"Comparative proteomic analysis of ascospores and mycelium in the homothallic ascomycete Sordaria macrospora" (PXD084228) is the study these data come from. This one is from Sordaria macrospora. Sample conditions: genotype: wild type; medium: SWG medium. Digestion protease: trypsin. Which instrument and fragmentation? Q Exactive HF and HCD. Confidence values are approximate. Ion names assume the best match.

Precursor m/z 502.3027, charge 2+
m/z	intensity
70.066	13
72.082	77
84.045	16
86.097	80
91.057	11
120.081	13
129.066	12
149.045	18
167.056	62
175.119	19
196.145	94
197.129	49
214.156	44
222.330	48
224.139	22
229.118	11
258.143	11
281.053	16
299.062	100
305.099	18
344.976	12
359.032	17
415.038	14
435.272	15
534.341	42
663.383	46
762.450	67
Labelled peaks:
  175.119 y1 +R
  435.272 y3 +LF
  534.341 y4 +V
  663.383 y5 +E
  762.450 y6 +V
  224.139 b2-H2O
  214.156 a2
  229.118 VE internal
  72.082 imm(V)
  84.045 imm(E-H2O)
  86.097 imm(L/I)
  120.081 imm(F)
Best candidate: QIVEVLFR - firm
Calculated mass: 1002.5862 Da | Bonds covered: 5 of 7 | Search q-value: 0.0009 | Taxon: Sordaria macrospora | Residues the ladder does not order: Q1-I2, L6-F7